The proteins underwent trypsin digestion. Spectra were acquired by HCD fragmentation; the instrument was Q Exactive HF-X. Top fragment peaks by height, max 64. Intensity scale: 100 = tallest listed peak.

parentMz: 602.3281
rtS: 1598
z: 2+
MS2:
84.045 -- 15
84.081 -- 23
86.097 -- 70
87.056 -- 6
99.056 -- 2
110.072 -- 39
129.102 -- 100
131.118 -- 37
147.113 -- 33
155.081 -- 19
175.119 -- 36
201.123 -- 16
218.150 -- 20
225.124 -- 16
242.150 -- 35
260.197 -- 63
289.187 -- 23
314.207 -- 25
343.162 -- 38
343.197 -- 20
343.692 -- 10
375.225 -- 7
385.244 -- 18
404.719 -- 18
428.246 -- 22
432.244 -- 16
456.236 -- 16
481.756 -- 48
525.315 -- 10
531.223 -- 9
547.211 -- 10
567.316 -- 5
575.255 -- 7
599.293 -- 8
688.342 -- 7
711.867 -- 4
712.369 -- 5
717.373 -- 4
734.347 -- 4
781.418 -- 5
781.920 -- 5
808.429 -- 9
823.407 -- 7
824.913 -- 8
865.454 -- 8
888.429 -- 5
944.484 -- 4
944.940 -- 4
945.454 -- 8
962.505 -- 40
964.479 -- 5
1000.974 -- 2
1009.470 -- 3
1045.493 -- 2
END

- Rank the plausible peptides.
  LQPGPADHIGAK (near certain, 99%)

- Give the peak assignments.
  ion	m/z
y1	147.113
y2	218.150
y5	525.315
y8	808.429
y8^2+	404.719
y9	865.454
y10	962.505
y10^2+	481.756
b2	242.150
y1-18	129.102
y2-17	201.123
b2-17	225.124
b9-18^2+	456.236
internal PGPADH	575.255
imm(Q-17)	84.045
imm(K-17)	84.081
imm(L/I)	86.097
imm(H)	110.072

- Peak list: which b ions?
  b2.

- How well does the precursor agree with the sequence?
  Calculated m/z 602.3277 implies an error of +0.7 ppm.

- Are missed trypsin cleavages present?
  No, none.

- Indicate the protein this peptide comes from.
  Mitochondrial assembly of ribosomal large subunit protein 1 (Malsu1, Q9CWV0), residues 74 to 85.